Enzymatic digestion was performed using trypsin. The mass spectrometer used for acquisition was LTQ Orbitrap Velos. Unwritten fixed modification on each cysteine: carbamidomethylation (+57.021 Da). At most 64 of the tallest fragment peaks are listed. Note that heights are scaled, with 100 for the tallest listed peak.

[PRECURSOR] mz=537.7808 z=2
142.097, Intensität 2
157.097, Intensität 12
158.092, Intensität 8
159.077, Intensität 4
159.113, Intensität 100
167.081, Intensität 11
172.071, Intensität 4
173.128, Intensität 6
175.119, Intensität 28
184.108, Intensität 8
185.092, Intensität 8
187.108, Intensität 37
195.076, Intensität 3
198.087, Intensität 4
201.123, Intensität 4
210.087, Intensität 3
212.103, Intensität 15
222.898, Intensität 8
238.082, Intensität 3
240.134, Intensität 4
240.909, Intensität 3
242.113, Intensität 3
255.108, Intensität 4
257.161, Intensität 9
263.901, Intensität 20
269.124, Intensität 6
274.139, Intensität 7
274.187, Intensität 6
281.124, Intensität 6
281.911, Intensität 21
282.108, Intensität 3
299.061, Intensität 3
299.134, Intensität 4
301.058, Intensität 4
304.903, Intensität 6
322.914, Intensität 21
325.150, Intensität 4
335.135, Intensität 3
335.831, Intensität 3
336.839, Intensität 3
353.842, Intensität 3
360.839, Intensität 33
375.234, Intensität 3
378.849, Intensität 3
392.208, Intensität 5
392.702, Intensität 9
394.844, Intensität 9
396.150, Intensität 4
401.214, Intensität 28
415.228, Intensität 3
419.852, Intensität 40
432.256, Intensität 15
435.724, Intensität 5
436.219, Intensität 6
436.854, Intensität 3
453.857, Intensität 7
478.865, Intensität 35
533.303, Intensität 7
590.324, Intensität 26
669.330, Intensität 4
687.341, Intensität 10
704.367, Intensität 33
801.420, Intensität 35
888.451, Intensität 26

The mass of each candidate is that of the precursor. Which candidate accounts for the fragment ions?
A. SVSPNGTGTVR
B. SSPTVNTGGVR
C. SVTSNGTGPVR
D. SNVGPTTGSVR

It is A, SVSPNGTGTVR.

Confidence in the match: 99%
Peak labels: 157.097 internal SP-28, 158.092 y1-17, 159.077 internal GT, 159.113 a2, 167.081 internal SP-18, 172.071 internal NG, 173.128 internal TV-28, 175.119 y1, 184.108 internal PN-28, 185.092 internal SP, 187.108 b2, 201.123 internal TV, 212.103 internal PN, 257.161 y2-17, 269.124 internal PNG, 274.139 b3, 274.187 y2, 281.124 internal SPN-18, 299.134 internal SPN, 375.234 y3, 392.208 y8-18^2+, 392.702 y8-17^2+, 401.214 y8^2+, 415.228 y4-17, 432.256 y4, 435.724 y9-18^2+, 436.219 y9-17^2+, 533.303 y5, 590.324 y6, 687.341 y7-17, 704.367 y7, 801.420 y8, 888.451 y9